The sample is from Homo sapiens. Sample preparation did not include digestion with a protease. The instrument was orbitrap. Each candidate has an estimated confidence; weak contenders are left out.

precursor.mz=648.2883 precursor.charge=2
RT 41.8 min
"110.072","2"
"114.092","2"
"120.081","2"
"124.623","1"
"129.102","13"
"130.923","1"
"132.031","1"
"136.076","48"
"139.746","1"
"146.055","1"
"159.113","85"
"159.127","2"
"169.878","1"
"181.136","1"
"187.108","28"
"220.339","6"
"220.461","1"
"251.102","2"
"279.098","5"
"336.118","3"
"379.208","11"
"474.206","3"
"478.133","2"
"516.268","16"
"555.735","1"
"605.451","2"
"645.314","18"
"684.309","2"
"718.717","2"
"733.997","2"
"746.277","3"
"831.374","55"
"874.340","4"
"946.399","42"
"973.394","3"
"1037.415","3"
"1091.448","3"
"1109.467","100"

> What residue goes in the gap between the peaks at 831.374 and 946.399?
Delta = 115.025; match: aspartate (D) (residue mass 115.027).

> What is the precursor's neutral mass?
1294.562 Da, found by subtracting 1.00728 from the m/z and multiplying the difference by 2.

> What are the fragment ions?
m/z 379.208: y3 +GRF
m/z 516.268: y4 +H
m/z 645.314: y5 +E
m/z 831.374: y7 +GE
m/z 946.399: y8 +D
m/z 1109.467: y9 +Y
m/z 187.108: b2 +SV
m/z 1091.448: y9-H2O
m/z 159.113: a2
m/z 251.102: internal-YD-CO
m/z 279.098: internal-YD
m/z 336.118: internal-YDG
m/z 110.072: imm H
m/z 120.081: imm F
m/z 136.076: imm Y

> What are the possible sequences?
SVYDGEEHGRF
ID confidence: very high

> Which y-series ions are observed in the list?
y3, y4, y5, y7, y8 and y9.

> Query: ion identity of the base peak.
The peak at m/z 1109.467 is assigned to y9, which represents the last 9 residues (YDGEEHGRF), charge 1+.

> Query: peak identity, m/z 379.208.
Ion y3 is the peak at m/z 379.208: the last 3 residues (GRF), charge 1+.